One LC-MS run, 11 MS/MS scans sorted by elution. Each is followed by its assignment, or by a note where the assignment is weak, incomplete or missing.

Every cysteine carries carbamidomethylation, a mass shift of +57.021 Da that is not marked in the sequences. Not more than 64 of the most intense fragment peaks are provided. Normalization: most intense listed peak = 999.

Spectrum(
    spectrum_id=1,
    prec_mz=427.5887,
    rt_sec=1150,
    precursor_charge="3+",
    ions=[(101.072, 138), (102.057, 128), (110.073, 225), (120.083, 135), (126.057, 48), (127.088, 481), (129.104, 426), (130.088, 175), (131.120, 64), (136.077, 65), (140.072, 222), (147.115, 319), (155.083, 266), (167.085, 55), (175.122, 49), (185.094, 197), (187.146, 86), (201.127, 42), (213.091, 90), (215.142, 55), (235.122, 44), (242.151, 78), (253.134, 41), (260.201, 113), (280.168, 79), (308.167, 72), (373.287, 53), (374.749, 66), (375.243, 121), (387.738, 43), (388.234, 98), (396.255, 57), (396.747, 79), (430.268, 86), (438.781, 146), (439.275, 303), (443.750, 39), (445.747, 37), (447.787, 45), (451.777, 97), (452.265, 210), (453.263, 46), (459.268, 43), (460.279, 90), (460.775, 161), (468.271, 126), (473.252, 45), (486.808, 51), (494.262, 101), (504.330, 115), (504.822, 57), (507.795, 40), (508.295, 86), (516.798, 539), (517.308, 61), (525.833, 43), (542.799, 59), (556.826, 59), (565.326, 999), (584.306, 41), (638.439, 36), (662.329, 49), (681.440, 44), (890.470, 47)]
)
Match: ETLQQHK(+43.01)LLK
Confidence: 0.85
Bond coverage: 5 of 9
Fragment assignments: imm Q = 101.072 | a1 = 102.057 | imm H = 110.073 | y1-H2O = 129.104 | y1-NH3 = 130.088 | y1 = 147.115 | y3^2 = 187.146 | b2-H2O = 213.091 | y2 = 260.201 | y3 = 373.287 | y6-NH3^2 = 396.747 | y7-NH3^2 = 460.775 | y8^2 = 525.833 | y5 = 681.440 | b7-H2O = 890.470

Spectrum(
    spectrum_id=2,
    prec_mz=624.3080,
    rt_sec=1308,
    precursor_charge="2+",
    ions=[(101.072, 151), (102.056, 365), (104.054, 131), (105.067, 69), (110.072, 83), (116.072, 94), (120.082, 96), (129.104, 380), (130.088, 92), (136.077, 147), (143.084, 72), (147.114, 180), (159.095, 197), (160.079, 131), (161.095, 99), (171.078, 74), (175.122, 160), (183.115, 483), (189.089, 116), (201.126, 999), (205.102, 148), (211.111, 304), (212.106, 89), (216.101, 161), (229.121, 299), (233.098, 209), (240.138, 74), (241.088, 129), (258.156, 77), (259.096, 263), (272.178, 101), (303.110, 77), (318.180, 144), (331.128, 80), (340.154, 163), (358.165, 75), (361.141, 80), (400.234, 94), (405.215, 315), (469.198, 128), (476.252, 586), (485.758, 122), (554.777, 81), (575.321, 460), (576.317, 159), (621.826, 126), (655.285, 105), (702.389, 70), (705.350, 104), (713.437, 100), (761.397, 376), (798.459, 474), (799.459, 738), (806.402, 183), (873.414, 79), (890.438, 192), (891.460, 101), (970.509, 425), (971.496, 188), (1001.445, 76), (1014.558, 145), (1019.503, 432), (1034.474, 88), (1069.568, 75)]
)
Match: EVEEWVASGNK
Confidence: 0.99
Bond coverage: 8 of 10
Fragment assignments: a1 = 102.056 | y1-H2O = 129.104 | y1-NH3 = 130.088 | y1 = 147.114 | imm W = 159.095 | a2 = 201.126 | b2-H2O = 211.111 | int. ASG = 216.101 | b2 = 229.121 | y3 = 318.180 | b3-H2O = 340.154 | b3 = 358.165 | y4 = 405.215 | b4-H2O = 469.198 | y5 = 476.252 | y6 = 575.321 | b5-H2O = 655.285 | y7 = 761.397 | y8-NH3 = 873.414 | y8 = 890.438

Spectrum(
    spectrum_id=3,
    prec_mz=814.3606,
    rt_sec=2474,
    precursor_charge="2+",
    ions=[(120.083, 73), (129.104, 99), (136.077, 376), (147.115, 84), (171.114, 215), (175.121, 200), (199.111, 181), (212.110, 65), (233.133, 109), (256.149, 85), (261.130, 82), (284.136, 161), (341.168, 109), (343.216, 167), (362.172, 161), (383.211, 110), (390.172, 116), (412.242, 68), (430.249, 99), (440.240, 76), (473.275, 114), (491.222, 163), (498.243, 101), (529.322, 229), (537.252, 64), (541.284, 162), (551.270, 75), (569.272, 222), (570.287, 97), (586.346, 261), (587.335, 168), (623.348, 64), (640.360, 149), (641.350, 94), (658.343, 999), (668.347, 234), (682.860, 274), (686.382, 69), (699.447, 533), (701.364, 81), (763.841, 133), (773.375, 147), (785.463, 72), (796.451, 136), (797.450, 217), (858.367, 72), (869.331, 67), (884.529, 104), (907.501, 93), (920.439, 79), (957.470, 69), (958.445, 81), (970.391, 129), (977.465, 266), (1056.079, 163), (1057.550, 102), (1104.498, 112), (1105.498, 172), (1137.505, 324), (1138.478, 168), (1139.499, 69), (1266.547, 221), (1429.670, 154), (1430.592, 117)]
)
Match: TPYECGFDPMSPAR
Confidence: 0.99
Bond coverage: 11 of 13
Fragment assignments: imm F = 120.083 | imm Y = 136.077 | a2 = 171.114 | y1 = 175.121 | b2 = 199.111 | y3 = 343.216 | b3 = 362.172 | int. PYE = 390.172 | y4-H2O = 412.242 | y4 = 430.249 | b4 = 491.222 | y6 = 658.343 | y13^2 = 763.841 | y7 = 773.375 | y8 = 920.439 | b8 = 970.391 | y9 = 977.465 | y10 = 1137.505 | y11 = 1266.547

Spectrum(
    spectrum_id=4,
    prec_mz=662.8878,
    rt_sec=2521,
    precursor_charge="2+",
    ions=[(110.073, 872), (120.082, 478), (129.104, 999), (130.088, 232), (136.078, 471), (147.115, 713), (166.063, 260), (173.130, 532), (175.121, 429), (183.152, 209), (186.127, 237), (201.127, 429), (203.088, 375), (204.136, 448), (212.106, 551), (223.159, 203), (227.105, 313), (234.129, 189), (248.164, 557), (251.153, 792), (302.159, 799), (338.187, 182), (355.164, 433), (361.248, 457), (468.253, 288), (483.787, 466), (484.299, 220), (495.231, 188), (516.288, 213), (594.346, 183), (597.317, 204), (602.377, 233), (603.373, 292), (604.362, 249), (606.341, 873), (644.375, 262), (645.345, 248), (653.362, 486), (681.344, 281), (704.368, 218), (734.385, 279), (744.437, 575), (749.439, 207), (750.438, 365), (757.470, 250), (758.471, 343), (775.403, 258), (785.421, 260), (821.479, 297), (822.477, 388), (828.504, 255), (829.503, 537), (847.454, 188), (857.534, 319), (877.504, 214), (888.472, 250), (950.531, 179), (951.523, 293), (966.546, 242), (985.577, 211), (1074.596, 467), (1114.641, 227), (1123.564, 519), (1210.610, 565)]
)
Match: IPEQIGALQEVK
Confidence: 0.90
Bond coverage: 8 of 11
Fragment assignments: y1-H2O = 129.104 | y1-NH3 = 130.088 | y1 = 147.115 | a2 = 183.152 | b4 = 468.253 | y11^2 = 606.341 | y7 = 744.437 | b8 = 822.477 | y8 = 857.534 | b9 = 950.531 | y9 = 985.577 | y10 = 1114.641

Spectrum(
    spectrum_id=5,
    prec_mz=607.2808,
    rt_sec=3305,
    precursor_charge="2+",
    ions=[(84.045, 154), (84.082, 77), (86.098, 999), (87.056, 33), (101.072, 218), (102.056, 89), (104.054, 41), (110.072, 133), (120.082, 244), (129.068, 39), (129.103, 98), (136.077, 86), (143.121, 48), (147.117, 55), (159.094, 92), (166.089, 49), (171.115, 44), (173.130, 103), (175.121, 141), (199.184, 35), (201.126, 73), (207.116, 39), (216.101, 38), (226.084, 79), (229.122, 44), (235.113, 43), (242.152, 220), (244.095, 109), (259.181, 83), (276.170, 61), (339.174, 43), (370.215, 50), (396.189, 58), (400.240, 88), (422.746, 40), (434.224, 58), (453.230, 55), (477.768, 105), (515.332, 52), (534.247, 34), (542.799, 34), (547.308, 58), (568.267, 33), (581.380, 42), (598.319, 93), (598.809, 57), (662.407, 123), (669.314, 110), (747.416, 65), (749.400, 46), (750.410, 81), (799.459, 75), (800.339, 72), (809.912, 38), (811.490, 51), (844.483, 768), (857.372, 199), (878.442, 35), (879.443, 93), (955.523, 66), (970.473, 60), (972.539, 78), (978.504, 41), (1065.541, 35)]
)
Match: ENLGMTDMFR
Confidence: 0.99
Bond coverage: 7 of 9
Fragment assignments: imm E-H2O = 84.045 | imm L/I = 86.098 | imm N = 87.056 | a1 = 102.056 | imm M = 104.054 | imm F = 120.082 | y1 = 175.121 | a2 = 216.101 | b2-H2O = 226.084 | b2 = 244.095 | b3-H2O = 339.174 | b4-H2O = 396.189 | y3 = 453.230 | y9-NH3^2 = 534.247 | y4 = 568.267 | y5 = 669.314 | y6 = 800.339 | y7 = 857.372 | y8 = 970.473

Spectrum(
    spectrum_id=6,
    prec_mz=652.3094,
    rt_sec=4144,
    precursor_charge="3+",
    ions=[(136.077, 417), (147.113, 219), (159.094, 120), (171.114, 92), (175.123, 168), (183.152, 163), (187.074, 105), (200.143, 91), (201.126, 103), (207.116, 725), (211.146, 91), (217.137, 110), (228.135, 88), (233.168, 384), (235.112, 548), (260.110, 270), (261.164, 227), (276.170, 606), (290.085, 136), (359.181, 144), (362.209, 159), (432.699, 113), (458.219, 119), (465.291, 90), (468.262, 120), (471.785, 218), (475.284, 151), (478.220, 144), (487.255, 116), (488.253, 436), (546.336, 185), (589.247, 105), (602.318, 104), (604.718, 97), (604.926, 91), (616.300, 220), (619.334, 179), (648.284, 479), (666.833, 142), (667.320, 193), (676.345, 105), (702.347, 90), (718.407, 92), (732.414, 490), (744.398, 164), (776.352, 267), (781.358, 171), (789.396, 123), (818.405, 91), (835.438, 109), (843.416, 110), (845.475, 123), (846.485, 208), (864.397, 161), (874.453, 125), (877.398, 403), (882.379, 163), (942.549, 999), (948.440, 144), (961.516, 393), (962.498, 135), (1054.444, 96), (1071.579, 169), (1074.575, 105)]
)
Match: FIMQVVCEATQCPDTR
Confidence: 0.90
Bond coverage: 10 of 15
Fragment assignments: y1 = 175.123 | a2 = 233.168 | b2 = 261.164 | y2 = 276.170 | int. MQV = 359.181 | y4 = 488.253 | b5-NH3 = 602.318 | b5 = 619.334 | y5 = 648.284 | b6 = 718.407 | y6 = 776.352 | y7 = 877.398 | y8 = 948.440

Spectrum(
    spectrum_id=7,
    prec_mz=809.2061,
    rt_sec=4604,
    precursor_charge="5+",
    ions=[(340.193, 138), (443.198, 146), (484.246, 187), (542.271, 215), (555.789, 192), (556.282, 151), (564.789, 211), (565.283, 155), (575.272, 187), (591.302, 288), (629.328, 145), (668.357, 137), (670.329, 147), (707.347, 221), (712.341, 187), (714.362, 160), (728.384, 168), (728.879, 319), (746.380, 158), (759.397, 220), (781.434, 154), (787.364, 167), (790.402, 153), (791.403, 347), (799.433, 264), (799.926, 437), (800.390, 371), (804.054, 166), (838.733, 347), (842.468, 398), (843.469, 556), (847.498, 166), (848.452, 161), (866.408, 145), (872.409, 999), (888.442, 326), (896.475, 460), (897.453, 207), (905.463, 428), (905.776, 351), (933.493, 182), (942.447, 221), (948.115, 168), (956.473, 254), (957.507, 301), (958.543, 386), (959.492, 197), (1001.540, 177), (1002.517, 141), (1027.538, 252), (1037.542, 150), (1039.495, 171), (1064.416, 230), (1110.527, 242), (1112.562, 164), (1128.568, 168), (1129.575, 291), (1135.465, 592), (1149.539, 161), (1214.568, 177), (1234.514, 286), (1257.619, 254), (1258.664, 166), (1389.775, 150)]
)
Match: not identified

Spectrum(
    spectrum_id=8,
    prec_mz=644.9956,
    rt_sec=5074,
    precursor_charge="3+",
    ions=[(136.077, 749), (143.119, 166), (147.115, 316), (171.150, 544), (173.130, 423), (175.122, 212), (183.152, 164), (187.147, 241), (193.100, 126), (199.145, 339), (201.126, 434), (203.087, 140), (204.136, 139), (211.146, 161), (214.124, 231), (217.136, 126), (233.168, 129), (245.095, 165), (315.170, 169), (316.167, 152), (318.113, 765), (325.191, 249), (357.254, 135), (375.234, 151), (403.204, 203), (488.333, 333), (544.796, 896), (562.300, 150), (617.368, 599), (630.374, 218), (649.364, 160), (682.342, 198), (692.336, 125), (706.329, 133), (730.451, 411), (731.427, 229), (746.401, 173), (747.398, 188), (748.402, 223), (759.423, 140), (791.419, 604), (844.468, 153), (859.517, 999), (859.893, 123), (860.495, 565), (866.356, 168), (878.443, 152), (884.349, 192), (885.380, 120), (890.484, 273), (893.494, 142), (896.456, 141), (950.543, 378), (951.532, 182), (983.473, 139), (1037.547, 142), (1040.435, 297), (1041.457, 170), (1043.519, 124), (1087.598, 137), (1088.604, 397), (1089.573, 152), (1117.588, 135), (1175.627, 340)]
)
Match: SGEHWAESVGYLEISLR
Confidence: 0.85
Bond coverage: 7 of 16
Fragment assignments: imm Y = 136.077 | y1 = 175.122 | y3 = 375.234 | y5 = 617.368 | y6 = 730.451 | b8-H2O = 866.356 | b8 = 884.349 | y7 = 893.494 | y8 = 950.543 | b10 = 1040.435

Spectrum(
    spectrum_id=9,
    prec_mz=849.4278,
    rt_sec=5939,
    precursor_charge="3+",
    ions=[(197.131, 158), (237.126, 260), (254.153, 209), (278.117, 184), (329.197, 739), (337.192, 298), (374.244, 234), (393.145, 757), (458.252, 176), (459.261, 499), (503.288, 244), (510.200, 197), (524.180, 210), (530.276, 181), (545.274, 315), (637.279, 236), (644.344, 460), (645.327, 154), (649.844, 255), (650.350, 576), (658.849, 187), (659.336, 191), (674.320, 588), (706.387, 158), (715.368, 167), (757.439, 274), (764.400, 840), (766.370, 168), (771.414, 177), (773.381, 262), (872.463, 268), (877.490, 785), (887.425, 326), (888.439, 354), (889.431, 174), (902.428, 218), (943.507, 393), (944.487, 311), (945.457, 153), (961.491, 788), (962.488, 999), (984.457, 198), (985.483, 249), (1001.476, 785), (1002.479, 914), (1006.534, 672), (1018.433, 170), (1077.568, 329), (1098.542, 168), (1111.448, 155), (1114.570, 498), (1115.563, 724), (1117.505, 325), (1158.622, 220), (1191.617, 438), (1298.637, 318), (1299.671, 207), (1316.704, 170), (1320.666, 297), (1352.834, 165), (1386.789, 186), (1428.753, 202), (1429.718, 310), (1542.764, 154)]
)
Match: AEAMQEASEAVPSGMLSVLGQPQSK picked at isotope +1
Confidence: 0.60
Fragment assignments: y4 = 459.261 | y6 = 644.344 | y14-NH3^2 = 706.387 | y7 = 757.439 | y15^2 = 764.400 | y9 = 943.507 | b10 = 1018.433 | b11 = 1117.505 | y14 = 1428.753

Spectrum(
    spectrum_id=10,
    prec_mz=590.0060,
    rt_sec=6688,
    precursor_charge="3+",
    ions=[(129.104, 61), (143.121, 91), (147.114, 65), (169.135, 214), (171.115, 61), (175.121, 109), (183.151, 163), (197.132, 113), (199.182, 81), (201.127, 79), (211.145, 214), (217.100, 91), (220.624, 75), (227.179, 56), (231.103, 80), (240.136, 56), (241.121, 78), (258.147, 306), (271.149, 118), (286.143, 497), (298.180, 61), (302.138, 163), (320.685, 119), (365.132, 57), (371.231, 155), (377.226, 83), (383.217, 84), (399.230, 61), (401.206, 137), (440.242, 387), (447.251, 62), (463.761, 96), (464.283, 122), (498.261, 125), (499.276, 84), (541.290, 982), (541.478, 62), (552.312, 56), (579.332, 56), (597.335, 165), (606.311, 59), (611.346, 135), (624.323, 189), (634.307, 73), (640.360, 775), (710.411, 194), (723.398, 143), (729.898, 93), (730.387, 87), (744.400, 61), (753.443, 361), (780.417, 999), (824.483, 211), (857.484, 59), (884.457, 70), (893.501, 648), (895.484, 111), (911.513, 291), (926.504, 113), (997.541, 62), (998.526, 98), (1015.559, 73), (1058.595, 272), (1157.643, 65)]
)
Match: LPVTEAVFSALVTGHAR
Confidence: 0.99
Bond coverage: 13 of 16
Fragment assignments: int. AV-CO = 143.121 | int. PV-CO = 169.135 | int. AV = 171.115 | y1 = 175.121 | a2 = 183.151 | int. PV = 197.132 | int. VT = 201.127 | b2 = 211.145 | y4^2 = 220.624 | int. VTG-H2O = 240.136 | int. VTG = 258.147 | y5^2 = 271.149 | int. PVT = 298.180 | int. TEA = 302.138 | y6^2 = 320.685 | int. SALV = 371.231 | y7^2 = 377.226 | y3 = 383.217 | int. VTEA = 401.206 | y4 = 440.242 | y9-H2O^2 = 447.251 | int. PVTEA = 498.261 | y5 = 541.290 | y16^3 = 552.312 | y11^2 = 579.332 | int. PVTEAV = 597.335 | b6 = 611.346 | y6 = 640.360 | b7 = 710.411 | y14^2 = 729.898 | y7 = 753.443 | y8 = 824.483 | b8 = 857.484 | y9-H2O = 893.501 | y9 = 911.513 | b9-H2O = 926.504 | b10-H2O = 997.541 | b10 = 1015.559 | y10 = 1058.595 | y11 = 1157.643

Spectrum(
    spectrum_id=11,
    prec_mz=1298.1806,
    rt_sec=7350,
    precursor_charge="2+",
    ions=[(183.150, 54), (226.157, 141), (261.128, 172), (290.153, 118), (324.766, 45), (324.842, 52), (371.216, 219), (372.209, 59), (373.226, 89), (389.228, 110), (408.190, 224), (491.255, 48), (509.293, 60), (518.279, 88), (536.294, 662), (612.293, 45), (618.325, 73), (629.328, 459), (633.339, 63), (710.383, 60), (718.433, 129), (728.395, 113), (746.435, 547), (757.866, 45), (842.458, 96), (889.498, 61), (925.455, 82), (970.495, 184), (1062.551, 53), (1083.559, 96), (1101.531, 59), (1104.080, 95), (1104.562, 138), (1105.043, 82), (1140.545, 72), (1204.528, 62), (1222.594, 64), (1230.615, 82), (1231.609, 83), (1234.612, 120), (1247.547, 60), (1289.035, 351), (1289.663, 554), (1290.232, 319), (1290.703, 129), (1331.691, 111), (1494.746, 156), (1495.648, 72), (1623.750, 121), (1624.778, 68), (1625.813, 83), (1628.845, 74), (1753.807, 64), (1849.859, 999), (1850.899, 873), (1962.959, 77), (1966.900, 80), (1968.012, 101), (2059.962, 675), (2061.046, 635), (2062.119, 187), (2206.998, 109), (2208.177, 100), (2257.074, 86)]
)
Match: KPYFPIPEEYTFIQNVPLEDR
Confidence: 0.98
Bond coverage: 10 of 20
Fragment assignments: b2 = 226.157 | int. PYF = 408.190 | b4-H2O = 518.279 | b4 = 536.294 | y5-NH3 = 612.293 | int. PYFPI = 618.325 | y5 = 629.328 | b5 = 633.339 | y6-H2O = 710.383 | a6 = 718.433 | y6 = 728.395 | b6 = 746.435 | y15^2 = 925.455 | y8 = 970.495 | y9 = 1083.559 | parent-NH3^2 = 1289.663 | y11 = 1331.691 | y12 = 1494.746 | b13 = 1625.813 | b15-NH3 = 1850.899 | y16 = 1962.959

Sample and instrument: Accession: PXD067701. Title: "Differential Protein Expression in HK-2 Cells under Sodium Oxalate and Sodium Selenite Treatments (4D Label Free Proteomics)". The biological source of the sample is Homo sapiens. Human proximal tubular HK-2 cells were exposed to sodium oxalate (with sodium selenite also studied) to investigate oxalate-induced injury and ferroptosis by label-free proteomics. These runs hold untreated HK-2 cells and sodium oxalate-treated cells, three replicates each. Sample conditions: strain: HK-2; material: cells; treatment: sodium oxalate. The protease used was trypsin. The measurements used Q Exactive as the mass spectrometer and HCD for fragmentation.